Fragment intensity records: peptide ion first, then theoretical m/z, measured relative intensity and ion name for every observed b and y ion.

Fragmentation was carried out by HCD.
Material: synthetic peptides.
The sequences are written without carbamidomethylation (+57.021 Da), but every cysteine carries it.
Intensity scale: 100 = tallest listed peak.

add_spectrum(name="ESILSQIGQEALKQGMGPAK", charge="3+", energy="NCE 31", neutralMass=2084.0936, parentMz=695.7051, mz=[1427.767, 1314.683, 1129.603, 1000.561, 935.017, 929.524, 878.475, 821.933, 816.440, 778.417, 771.425, 714.387, 688.345, 658.341, 657.845, 629.335, 565.305, 560.286, 503.265, 500.784, 443.250, 372.224, 330.166, 315.203, 217.082, 147.113], intensity=[4.0, 12.0, 8.0, 13.0, 8.0, 10.0, 48.0, 100.0, 18.0, 16.0, 2.0, 46.0, 12.0, 40.0, 53.0, 4.0, 2.0, 13.0, 2.0, 1.0, 4.0, 10.0, 19.0, 7.0, 15.0, 7.0], ion=["y14", "y13", "y11", "y10", "y18^2", "y9", "y17^2", "y16^2", "y8", "y15^2", "b7", "y14^2", "y7", "b6", "y13^2", "y12^2", "y11^2", "y6", "y5", "y10^2", "b4", "y4", "b3", "y3", "b2", "y1"])

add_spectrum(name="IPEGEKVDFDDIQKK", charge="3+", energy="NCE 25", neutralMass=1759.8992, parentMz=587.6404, mz=[893.473, 824.415, 775.888, 711.367, 631.377, 623.285, 516.350, 447.240, 434.724, 211.144, 147.113], intensity=[6.5, 100.0, 41.9, 19.4, 3.2, 3.2, 6.5, 9.7, 3.2, 9.7, 6.5], ion=["y7", "y14^2", "y13^2", "y12^2", "y5", "b11^2", "y4", "y7^2", "b8^2", "b2", "y1"])

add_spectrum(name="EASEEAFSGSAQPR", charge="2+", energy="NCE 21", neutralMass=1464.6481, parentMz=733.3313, mz=[1265.576, 1194.491, 1178.544, 1066.432, 1049.501, 995.395, 920.458, 908.363, 851.342, 849.421, 764.310, 702.353, 633.291, 617.241, 615.321, 589.775, 558.299, 546.204, 471.267, 417.162, 400.230, 288.119, 272.172, 201.087, 175.119], intensity=[7.0, 37.0, 6.0, 6.0, 26.0, 8.0, 53.0, 5.0, 18.0, 85.0, 28.0, 100.0, 22.0, 32.0, 59.0, 4.0, 20.0, 21.0, 16.0, 15.0, 28.0, 6.0, 93.0, 6.0, 2.0], ion=["y12", "b12", "y11", "b11", "y10", "b10", "y9", "b9", "b8", "y8", "b7", "y7", "y12^2", "b6", "y6", "y11^2", "y5", "b5", "y4", "b4", "y3", "b3", "y2", "b2", "y1"])

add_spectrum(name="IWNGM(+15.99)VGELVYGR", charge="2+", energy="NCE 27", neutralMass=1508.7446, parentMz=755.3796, mz=[1396.668, 1278.619, 1210.589, 1115.555, 1096.546, 1039.524, 1016.487, 903.403, 892.489, 793.420, 774.360, 736.399, 717.339, 698.838, 618.270, 607.356, 605.798, 548.776, 520.266, 494.272, 471.235, 414.214, 395.204, 300.171, 232.140, 175.119], intensity=[4.0, 1.0, 98.0, 4.0, 45.0, 13.0, 3.0, 4.0, 44.0, 100.0, 1.0, 11.0, 9.0, 29.0, 11.0, 25.0, 8.0, 2.0, 2.0, 26.0, 8.0, 17.0, 57.0, 76.0, 26.0, 4.0], ion=["y12", "b11", "y11", "b10", "y10", "y9", "b9", "b8", "y8", "y7", "b7", "y6", "b6", "y12^2", "b5", "y5", "y11^2", "y10^2", "y9^2", "y4", "b4", "b3", "y3", "b2", "y2", "y1"])

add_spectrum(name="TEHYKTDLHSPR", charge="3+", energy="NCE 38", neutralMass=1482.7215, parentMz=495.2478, mz=[1116.580, 953.516, 875.389, 825.421, 724.374, 659.315, 627.323, 609.347, 558.793, 531.220, 496.263, 477.262, 438.198, 413.214, 368.156, 359.204, 305.177, 272.172, 248.635, 231.098, 175.119], intensity=[10.0, 21.0, 7.0, 49.0, 21.0, 3.0, 9.0, 38.0, 12.0, 6.0, 61.0, 16.0, 1.0, 8.0, 37.0, 100.0, 29.0, 28.0, 70.0, 8.0, 29.0], ion=["y9", "y8", "b7", "y7", "y6", "b5", "y10^2", "y5", "y9^2", "b4", "y4", "y8^2", "b7^2", "y7^2", "b3", "y3", "y5^2", "y2", "y4^2", "b2", "y1"])

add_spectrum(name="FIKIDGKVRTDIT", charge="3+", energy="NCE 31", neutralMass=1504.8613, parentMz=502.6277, mz=[1117.621, 1004.537, 889.510, 802.482, 704.394, 693.909, 679.904, 674.387, 637.367, 623.362, 617.366, 605.325, 559.314, 529.329, 502.772, 502.339, 445.259, 416.748, 401.745, 389.255, 261.160, 120.066], intensity=[3.0, 7.0, 5.0, 2.0, 19.0, 40.0, 36.0, 2.0, 93.0, 100.0, 29.0, 7.0, 12.0, 2.0, 19.0, 17.0, 35.0, 2.0, 2.0, 3.0, 14.0, 72.0], ion=["y10", "y9", "y8", "b7", "y6", "b12^2", "y12^2", "b6", "b11^2", "y11^2", "b5", "y5", "y10^2", "b9^2", "y9^2", "b4", "y8^2", "y7^2", "b7^2", "b3", "b2", "y1"])

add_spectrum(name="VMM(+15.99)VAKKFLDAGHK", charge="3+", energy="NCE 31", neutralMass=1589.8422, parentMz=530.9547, mz=[1114.637, 1043.600, 915.505, 804.447, 787.410, 746.394, 722.876, 680.874, 654.346, 640.341, 607.356, 590.317, 557.822, 548.257, 532.803, 527.257, 522.303, 476.261, 458.256, 412.230, 402.727, 394.208, 378.152, 341.193, 320.674, 284.172, 231.116, 147.113], intensity=[4.0, 4.0, 11.0, 3.0, 21.0, 55.0, 7.0, 100.0, 4.0, 25.0, 39.0, 5.0, 24.0, 2.0, 4.0, 23.0, 9.0, 7.0, 6.0, 31.0, 2.0, 9.0, 19.0, 5.0, 2.0, 7.0, 24.0, 35.0], ion=["y10", "y9", "y8", "b7", "y7", "y13^2", "b13^2", "y12^2", "b12^2", "y6", "y11^2", "b10^2", "y10^2", "b5", "b9^2", "y5", "y9^2", "b8^2", "y8^2", "y4", "b7^2", "y7^2", "b3", "y3", "y6^2", "y2", "b2", "y1"])

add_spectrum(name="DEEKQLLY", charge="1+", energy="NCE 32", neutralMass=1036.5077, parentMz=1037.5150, mz=[856.441, 793.445, 743.357, 664.403, 630.273, 536.308, 502.214, 374.119, 295.165, 245.077], intensity=[35.0, 8.0, 81.0, 9.0, 100.0, 7.0, 41.0, 44.0, 6.0, 49.0], ion=["b7", "y6", "b6", "y5", "b5", "y4", "b4", "b3", "y2", "b2"])

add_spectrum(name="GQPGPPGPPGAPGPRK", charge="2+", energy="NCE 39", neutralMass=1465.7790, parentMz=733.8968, mz=[1281.706, 1184.653, 1127.632, 1030.579, 933.526, 876.505, 779.452, 682.399, 641.357, 625.378, 592.830, 564.320, 554.341, 515.793, 467.267, 457.288, 438.756, 390.230, 340.162, 283.140, 186.087, 147.113], intensity=[19.0, 14.0, 18.0, 100.0, 35.0, 40.0, 32.0, 5.0, 10.0, 5.0, 8.0, 95.0, 24.0, 22.0, 7.0, 3.0, 36.0, 4.0, 4.0, 4.0, 17.0, 8.0], ion=["y14", "y13", "y12", "y11", "y10", "y9", "y8", "y7", "y14^2", "y6", "y13^2", "y12^2", "y5", "y11^2", "y10^2", "y4", "y9^2", "y8^2", "b4", "b3", "b2", "y1"])

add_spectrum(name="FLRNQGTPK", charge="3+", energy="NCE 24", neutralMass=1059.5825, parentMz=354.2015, mz=[817.432, 531.304, 457.264, 402.235, 400.722, 345.213, 330.185, 266.156, 261.160, 244.166, 209.134, 147.113], intensity=[2.0, 9.0, 100.0, 11.0, 66.0, 5.0, 3.0, 5.0, 5.0, 46.0, 3.0, 13.0], ion=["b7", "b4", "y8^2", "y4", "y7^2", "y3", "b5^2", "b4^2", "b2", "y2", "b3^2", "y1"])

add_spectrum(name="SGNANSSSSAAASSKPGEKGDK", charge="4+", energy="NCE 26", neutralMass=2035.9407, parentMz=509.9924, mz=[863.349, 854.411, 797.389, 792.312, 753.873, 730.373, 710.357, 666.841, 633.320, 623.325, 593.622, 587.807, 569.943, 552.288, 531.929, 531.216, 516.770, 502.918, 473.907, 473.254, 447.256, 444.897, 444.184, 415.886, 392.207, 368.528, 330.141, 259.104, 145.061], intensity=[5.0, 9.0, 15.0, 5.0, 26.0, 29.0, 54.0, 45.0, 4.0, 44.0, 4.0, 100.0, 6.0, 86.0, 9.0, 7.0, 56.0, 6.0, 9.0, 4.0, 4.0, 7.0, 5.0, 9.0, 17.0, 8.0, 12.0, 12.0, 14.0], ion=["b10", "y18^2", "y17^2", "b9", "y16^2", "y7", "y15^2", "y14^2", "y6", "y13^2", "y19^3", "y12^2", "y18^3", "y11^2", "y17^3", "b6", "y10^2", "y16^3", "y15^3", "y9^2", "y4", "y14^3", "b5", "y13^3", "y12^3", "y11^3", "b4", "b3", "b2"])

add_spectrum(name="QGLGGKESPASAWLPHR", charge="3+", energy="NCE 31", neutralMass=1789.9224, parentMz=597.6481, mz=[1121.585, 1083.543, 1034.553, 937.500, 925.474, 866.463, 831.939, 803.428, 779.431, 757.384, 746.886, 718.376, 708.394, 635.315, 542.275, 522.315, 517.780, 506.757, 433.735, 413.214, 409.231, 390.219, 356.193, 354.701, 312.178, 299.171, 261.661, 205.119, 186.087, 175.119], intensity=[3.0, 7.0, 7.0, 7.0, 1.0, 24.0, 10.0, 5.0, 16.0, 4.0, 12.0, 3.0, 40.0, 3.0, 5.0, 36.0, 8.0, 2.0, 4.0, 1.0, 100.0, 2.0, 2.0, 7.0, 4.0, 8.0, 4.0, 7.0, 6.0, 10.0], ion=["y10", "b12", "y9", "y8", "b10", "y7", "y16^2", "y15^2", "y6", "b8", "y14^2", "y13^2", "y5", "b13^2", "b12^2", "y4", "y9^2", "b11^2", "y7^2", "b5", "y3", "y6^2", "b4", "y5^2", "y2", "b3", "y4^2", "y3^2", "b2", "y1"])